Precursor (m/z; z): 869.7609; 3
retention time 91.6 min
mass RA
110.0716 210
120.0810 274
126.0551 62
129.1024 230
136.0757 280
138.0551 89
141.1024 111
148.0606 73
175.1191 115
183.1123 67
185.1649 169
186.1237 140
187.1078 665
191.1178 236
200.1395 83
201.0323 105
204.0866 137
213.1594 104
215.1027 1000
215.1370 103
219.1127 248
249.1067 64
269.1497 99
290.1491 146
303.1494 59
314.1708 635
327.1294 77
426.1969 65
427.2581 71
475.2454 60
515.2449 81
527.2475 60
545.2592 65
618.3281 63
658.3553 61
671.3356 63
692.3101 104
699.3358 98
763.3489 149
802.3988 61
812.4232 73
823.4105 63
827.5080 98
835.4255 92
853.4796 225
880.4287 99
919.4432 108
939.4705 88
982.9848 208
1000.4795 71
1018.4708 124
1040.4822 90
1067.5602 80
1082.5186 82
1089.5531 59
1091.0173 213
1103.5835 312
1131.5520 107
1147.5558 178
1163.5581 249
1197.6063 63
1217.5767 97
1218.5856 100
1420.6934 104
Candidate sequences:
1. DVVITDSGAETVKEPFGVAKEDATE | near certain, 99%
Modified residues: none
Chemical formula: C112H179N27O44
Theoretical neutral mass: 2606.2599 Da
Error: +0.4 ppm
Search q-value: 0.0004
Species: Tenebrio molitor
Observed mass: 2606.261 Da
What each peak is: 148.0606 -> y_1, 249.1067 -> y_2, 692.3101 -> y_6, 763.3489 -> y_7, 919.4432 -> y_9, 1163.5581 -> y_11, 1420.6934 -> y_13, 939.4705 -> y_18^2, 982.9848 -> y_19^2, 1040.4822 -> y_20^2, 1091.0173 -> y_21^2, 1147.5558 -> y_22^2, 215.1027 -> b_2, 314.1708 -> b_3, 427.2581 -> b_4, 802.3988 -> y_15-17^2, 187.1078 -> a_2, 185.1649 -> int. VI-28, 200.1395 -> int. AK, 213.1594 -> int. VI, 215.1370 -> int. IT, 120.0810 -> imm. F

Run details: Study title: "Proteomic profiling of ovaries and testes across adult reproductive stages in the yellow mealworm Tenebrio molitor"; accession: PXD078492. Sample: Tenebrio molitor. Experimental condition: material: ovary; time: 1 days post-eclosion. Protease used: trypsin. Acquisition details: instrument Q Exactive HF, fragmentation HCD.